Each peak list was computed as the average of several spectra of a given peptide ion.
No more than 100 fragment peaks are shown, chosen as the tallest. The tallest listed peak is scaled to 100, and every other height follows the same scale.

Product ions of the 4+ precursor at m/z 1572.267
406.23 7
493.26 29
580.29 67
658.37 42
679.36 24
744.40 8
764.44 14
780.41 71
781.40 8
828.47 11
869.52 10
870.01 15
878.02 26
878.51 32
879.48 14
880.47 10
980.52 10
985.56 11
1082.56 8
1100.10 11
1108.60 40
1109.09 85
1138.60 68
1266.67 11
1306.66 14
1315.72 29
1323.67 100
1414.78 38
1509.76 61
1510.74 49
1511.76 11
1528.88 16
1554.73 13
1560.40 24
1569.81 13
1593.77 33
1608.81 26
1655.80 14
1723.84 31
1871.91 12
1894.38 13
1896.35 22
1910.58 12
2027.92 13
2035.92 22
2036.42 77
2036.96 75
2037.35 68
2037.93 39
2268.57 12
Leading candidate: LTISKDTSKNQVVLKVTNMDPADTATYYC(cam)ARDMIFNFYFDVWGQGTTVTVSSASTK (very likely)
Monoisotopic mass: 6285.0385 Da
Explained intensity: 73%
Bonds covered: 21 of 55
Order taken from the database: L1-D6, T7-V12, K15-V16, T17-N18, M19-D20, P21-D23, T24-F39, G45-T46, A53-K56
Fragment ions: y4 406.23 | y5 493.26 | y6 580.29 | b6 658.37 | y7 679.36 | b14^2+ 764.44 | y8 780.41 | y8 isotope 781.40 | b16-NH3^2+ 869.52 | b16-NH3^2+ isotope 870.01 | b16^2+ 878.02 | b16^2+ isotope 878.51 | y9 879.48 | y9 isotope 880.47 | y10 980.52 | b18^2+ 985.56 | b20-NH3^2+ 1100.10 | b20^2+ 1108.60 | b20^2+ isotope 1109.09 | y12 1138.60 | y13 1266.67 | y14-NH3 1306.66 | b12 1315.72 | y14 1323.67 | b13 1414.78 | y15 1509.76 | y15 isotope 1510.74 | y15 2nd isotope 1511.76 | y16 1608.81 | y17 1723.84 | y33^2+ 1894.38 | y36^2+ 2035.92 | y36^2+ isotope 2036.42

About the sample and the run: Fragmentation method: HCD.